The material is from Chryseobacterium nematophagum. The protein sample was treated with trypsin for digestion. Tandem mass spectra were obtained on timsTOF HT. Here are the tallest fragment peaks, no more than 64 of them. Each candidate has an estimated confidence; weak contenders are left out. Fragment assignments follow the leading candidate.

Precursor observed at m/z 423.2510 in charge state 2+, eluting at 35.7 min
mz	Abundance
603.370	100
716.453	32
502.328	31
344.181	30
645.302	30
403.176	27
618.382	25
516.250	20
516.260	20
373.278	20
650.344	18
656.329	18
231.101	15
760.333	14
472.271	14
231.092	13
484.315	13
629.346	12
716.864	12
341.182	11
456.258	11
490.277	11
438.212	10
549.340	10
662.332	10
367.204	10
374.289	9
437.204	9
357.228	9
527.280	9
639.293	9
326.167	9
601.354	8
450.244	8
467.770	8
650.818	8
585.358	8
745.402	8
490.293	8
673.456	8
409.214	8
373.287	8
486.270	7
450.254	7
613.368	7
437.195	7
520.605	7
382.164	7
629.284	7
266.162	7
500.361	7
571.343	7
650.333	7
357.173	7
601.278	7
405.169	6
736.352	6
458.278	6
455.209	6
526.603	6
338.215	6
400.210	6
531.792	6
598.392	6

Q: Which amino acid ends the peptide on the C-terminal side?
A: It is lysine (K).

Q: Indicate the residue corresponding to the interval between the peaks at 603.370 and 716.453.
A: The distance between the peaks is 113.083, which fits the residue mass of leucine or isoleucine (L/I), 113.084.

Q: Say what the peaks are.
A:
* 373.278 = y3 +LLK
* 603.370 = y5 +TE
* 716.453 = y6 +L
* 344.181 = b3 +ELT
* 484.315 = y4-H2O
* 585.358 = y5-H2O
* 326.167 = b3-H2O
* 455.209 = b4-H2O

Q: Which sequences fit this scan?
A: ELTELLK
Est. probability: 0.98
Alternatives: nothing close

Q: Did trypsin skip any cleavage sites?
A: It has none.

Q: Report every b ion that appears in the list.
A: b3.